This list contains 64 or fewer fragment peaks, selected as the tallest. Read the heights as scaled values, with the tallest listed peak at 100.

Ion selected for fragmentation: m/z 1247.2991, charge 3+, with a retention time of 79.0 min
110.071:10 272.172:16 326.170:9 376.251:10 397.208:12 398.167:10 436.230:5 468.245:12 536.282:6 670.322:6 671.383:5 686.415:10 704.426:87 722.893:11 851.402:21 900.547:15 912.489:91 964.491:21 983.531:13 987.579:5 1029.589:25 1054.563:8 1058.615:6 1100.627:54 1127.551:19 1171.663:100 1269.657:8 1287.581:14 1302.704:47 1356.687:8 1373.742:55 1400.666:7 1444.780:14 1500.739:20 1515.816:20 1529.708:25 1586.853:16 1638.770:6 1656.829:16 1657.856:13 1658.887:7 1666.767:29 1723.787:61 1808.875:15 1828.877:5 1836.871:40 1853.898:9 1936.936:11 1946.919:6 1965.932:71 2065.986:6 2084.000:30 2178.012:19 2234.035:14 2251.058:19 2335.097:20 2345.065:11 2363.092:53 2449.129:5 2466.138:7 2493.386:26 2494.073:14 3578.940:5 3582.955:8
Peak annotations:
mz,ion
272.172,y2
671.383,y7
912.489,y10
983.531,y11
1054.563,y12
1269.657,y15
1356.687,y16
1500.739,y18
1656.829,y20
704.426,b4
900.547,b6
1029.589,b7
1100.627,b8
1171.663,b9
1302.704,b10
1373.742,b11
1444.780,b12
722.893,b12(2+)
1515.816,b13
1586.853,b14
2065.986,y25-NH3
686.415,b4-H2O
326.170,int. PVE
397.208,int. PVEA
468.245,int. PVEAA
Proposed peptide: [Acetyl]-AASK[TMTpro]PVEAAMAAAAAPASGNGVGSSGGTAAPGSGAGTLPR
Posterior probability: 0.90
Formula: C150[13C]7H260N46[15N]2O55S | Monoisotopic mass: 3738.8920 Da | Explained intensity: 50% | Order not fixed by the main ion series: A1-K4, P5-V6, A15-N20, G21-V22, G23-S24, G26-T28, P31-S33, G34-L38, P39-R40

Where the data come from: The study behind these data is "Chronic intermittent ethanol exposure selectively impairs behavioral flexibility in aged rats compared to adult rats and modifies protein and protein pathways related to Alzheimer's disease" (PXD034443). Organism(s): Rattus norvegicus. Sample conditions: material: hippocampus; time: aged (70 weeks old at start); tmt mix: ethanol gavage and water gavage rats; fraction: 22. Digestion: trypsin. Which instrument? Q Exactive HF.